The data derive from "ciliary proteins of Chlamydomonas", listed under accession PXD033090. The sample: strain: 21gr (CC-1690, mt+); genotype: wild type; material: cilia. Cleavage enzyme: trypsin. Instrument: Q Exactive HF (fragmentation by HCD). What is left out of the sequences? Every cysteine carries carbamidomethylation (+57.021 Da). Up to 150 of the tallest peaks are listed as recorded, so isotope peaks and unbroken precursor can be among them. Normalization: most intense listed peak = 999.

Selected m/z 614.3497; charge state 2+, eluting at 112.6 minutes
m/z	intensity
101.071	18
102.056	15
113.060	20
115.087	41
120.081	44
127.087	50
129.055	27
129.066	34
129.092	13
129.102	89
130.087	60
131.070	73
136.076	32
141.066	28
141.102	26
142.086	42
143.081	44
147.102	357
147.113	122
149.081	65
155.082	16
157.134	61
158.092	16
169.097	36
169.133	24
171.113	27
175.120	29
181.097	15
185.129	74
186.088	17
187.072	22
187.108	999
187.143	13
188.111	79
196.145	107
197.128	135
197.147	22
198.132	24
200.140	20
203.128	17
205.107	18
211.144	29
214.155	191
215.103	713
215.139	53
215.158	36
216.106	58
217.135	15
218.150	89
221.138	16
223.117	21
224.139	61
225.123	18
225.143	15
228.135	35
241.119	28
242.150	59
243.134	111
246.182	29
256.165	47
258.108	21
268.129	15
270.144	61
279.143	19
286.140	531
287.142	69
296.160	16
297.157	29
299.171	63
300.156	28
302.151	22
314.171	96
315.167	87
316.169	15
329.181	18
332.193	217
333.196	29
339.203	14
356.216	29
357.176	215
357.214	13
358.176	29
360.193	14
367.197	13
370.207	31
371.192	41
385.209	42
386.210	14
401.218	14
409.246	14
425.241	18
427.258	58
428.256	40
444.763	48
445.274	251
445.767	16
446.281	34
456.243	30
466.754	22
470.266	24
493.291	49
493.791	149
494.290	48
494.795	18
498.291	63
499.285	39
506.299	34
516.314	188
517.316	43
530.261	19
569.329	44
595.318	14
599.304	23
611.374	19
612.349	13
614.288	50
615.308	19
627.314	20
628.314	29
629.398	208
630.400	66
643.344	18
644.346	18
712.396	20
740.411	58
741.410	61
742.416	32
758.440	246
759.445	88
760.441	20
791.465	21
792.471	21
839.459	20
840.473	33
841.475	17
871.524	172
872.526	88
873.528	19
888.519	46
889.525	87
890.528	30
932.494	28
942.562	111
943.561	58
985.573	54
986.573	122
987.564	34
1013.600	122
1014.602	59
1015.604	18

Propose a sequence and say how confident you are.
DVAALELALNAK
Conf.: confident, 99%

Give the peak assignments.
mz,ion
187.108,a2
215.103,b2
286.140,b3
445.274,y4
758.440,y7
332.193,y3
357.176,b4
629.398,y6
516.314,y5
871.524,y8
1013.600,y10
147.113,y1
942.562,y9
243.134,internal-LE
314.171,internal-ALE
129.102,y1-H2O
218.150,y2
872.526,y8 iso1
759.445,y7 iso1
315.167,y3-NH3
188.111,a2 iso1
185.129,internal-AL
287.142,b3 iso1
630.400,y6 iso1
299.171,internal-ALN
741.410,y7-NH3
157.134,internal-AL-CO
130.087,y1-NH3
1014.602,y10 iso1
943.561,y9 iso1
216.106,b2 iso1
427.258,y8-H2O²⁺
215.139,internal-LE-CO
256.165,internal-AAL
143.081,internal-AA
517.316,y5 iso1
385.209,internal-AALE
115.087,internal-AA-CO
499.285,y5-NH3
228.135,internal-LN
446.281,y4 iso1
742.416,y7-NH3 iso1
370.207,internal-ALNA
333.196,y3 iso1
356.216,internal-LEL
358.176,b4 iso1
171.113,internal-VA
470.266,b5
599.304,b6
200.140,y2-H2O
873.528,y8 iso2
225.123,internal-LE-H2O
329.181,a4
1015.604,y10 iso2
186.088,internal-NA
296.160,internal-ALE-H2O
158.092,internal-NA-CO
316.169,y3-NH3 iso1
102.056,immonium E
268.129,b3-H2O
386.210,internal-AALE iso1
Likely also present: QLPPGFVELVK (2+, m/z 613.86): b2 242.150, y2 246.182, b3 339.203, y7 791.465, y8 888.519, y9 985.573